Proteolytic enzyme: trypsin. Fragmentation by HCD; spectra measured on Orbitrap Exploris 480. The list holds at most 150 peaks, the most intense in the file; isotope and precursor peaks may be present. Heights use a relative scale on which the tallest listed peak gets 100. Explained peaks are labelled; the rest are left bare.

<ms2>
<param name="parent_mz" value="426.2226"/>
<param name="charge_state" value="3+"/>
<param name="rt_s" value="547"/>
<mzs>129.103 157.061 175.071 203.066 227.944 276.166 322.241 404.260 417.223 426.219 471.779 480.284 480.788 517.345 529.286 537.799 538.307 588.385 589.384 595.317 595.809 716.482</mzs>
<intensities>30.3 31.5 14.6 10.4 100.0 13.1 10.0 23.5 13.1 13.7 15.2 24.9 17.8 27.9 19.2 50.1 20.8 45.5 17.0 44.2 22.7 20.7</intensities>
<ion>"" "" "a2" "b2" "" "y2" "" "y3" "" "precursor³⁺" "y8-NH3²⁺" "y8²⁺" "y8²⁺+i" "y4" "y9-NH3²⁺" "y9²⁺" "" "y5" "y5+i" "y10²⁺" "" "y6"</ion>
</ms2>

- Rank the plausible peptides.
  SDDNEKALKTR, 0.99

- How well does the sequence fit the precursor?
  Compared with the calculated m/z (426.2212), the error amounts to +3.2 ppm.